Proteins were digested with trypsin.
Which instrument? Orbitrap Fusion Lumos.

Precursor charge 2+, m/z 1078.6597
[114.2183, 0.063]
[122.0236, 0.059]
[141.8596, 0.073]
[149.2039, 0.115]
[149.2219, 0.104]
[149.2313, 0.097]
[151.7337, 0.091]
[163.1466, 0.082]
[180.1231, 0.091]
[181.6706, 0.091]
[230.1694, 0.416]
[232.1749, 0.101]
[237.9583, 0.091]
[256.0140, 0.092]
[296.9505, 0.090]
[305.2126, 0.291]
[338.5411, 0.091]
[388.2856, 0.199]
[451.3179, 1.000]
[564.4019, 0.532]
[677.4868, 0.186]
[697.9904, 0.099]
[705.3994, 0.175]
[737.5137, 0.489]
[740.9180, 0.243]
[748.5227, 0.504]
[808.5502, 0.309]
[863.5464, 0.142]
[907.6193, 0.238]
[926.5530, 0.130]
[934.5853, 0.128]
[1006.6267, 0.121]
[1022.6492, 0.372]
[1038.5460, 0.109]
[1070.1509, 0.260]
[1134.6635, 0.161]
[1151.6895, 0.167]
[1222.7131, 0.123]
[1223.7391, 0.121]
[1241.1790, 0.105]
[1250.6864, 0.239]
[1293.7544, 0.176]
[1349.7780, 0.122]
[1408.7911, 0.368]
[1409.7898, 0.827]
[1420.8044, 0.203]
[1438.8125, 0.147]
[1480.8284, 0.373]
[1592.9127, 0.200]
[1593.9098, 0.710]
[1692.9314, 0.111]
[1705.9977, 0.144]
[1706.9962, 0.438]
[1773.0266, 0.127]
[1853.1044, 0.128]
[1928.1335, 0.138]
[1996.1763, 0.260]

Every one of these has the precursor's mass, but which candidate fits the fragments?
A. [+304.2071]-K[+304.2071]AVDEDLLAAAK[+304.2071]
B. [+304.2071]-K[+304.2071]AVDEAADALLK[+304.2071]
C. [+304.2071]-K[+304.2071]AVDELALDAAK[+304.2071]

[+304.2071]-K[+304.2071]AVDEAADALLK[+304.2071], candidate B.

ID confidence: very high, 99%
Peak assignments:
mz,ion
451.3179,y1
564.4019,y2
748.5227,y4
737.5137,b1
1022.6492,b4
1408.7911,b8
808.5502,b2
305.2126,cleaved tag
1070.1509,precursor-NH3²⁺
907.6193,b3
1592.9127,b10
677.4868,y3
1293.7544,b7
1151.6895,b5
1134.6635,y8
1705.9977,b11
863.5464,y5
934.5853,y6
1222.7131,b6